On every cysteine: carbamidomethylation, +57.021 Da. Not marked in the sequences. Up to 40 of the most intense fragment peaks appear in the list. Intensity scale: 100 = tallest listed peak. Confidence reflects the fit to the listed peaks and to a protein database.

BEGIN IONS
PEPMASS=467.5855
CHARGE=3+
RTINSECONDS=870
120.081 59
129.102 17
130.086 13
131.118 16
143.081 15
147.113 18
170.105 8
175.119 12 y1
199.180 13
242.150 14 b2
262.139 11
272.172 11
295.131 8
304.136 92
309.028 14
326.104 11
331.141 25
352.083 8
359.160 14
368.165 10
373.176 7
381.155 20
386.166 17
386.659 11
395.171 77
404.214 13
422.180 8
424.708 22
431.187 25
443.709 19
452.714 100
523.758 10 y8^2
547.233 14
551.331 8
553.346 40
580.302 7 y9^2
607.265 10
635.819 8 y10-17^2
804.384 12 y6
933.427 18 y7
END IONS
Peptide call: LQLLEEENKER - very likely, 90%
Modified residues: none
Calculated mass: 1399.7307 Da
Precursor error: +2.8 ppm
Intensity explained: 10%
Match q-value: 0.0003
From protein: Mitochondrial fission factor (MFF, Q9GZY8)
Location: 307-317
Protein's organism: Homo sapiens

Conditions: Material from Homo sapiens was analysed. Single-cell label-free proteomics compared human oocytes at the germinal vesicle (immature) stage with metaphase II oocytes matured in vitro or in vivo, to describe protein changes during maturation and heterogeneity of in vitro matured oocytes. Several oocytes were often taken from the same donor. Digestion enzyme: trypsin. Setup: Q Exactive HF, HCD.